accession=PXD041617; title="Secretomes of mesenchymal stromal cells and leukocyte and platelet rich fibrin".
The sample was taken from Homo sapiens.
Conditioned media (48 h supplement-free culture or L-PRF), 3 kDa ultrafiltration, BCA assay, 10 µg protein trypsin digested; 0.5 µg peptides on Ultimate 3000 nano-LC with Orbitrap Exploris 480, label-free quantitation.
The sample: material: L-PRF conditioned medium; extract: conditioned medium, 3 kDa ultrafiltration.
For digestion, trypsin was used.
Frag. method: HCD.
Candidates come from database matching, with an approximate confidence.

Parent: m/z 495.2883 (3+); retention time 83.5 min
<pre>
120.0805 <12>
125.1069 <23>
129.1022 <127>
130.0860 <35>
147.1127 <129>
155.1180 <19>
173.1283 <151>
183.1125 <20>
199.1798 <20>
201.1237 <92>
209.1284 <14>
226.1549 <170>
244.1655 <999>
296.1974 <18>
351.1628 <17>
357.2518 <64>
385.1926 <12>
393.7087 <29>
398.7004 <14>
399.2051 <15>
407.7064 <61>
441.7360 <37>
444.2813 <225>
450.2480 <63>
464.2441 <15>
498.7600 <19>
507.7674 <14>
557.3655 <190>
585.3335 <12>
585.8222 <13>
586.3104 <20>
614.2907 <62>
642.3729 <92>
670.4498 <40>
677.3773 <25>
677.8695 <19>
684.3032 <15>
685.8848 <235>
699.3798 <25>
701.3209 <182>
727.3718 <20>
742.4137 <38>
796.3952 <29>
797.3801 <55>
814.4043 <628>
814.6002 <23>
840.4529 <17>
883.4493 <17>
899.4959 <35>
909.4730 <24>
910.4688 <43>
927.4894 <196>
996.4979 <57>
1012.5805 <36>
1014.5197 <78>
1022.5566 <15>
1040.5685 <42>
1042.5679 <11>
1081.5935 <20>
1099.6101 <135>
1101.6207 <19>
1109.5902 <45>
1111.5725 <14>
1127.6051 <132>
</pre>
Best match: LSLRDNDLISLPK
Confidence: 0.99
Not ruled out: -
Elemental formula: C65H114N18O21
Calculated monoisotopic mass: 1482.8406 Da
Mass error: +1.7 ppm
Matched intensity: 82%
Bonds covered: 11 of 12
Species: Homo sapiens
Observed mass: 1482.843 Da
Residues the ladder does not order: R4-D5
Matched peaks: y1-H2O at 129.1022; y1-NH3 at 130.0860; y1 at 147.1127; a2 at 173.1283; b2-H2O at 183.1125; b2 at 201.1237; y2-H2O at 226.1549; y2 at 244.1655; b3-H2O at 296.1974; y3 at 357.2518; b7-H2O++ at 398.7004; b7++ at 407.7064; y4 at 444.2813; b8++ at 464.2441; y5 at 557.3655; b5 at 585.3335; y10++ at 585.8222; y11++ at 642.3729; y6 at 670.4498; y12-NH3++ at 677.3773; y12++ at 685.8848; b6 at 699.3798; b7-H2O at 796.3952; b7-NH3 at 797.3801; b7 at 814.4043; a8 at 899.4959; b8-H2O at 909.4730; b8-NH3 at 910.4688; b8 at 927.4894; a9 at 1012.5805; b9-H2O at 1022.5566; b9 at 1040.5685; a10 at 1099.6101; b10-H2O at 1109.5902; b10 at 1127.6051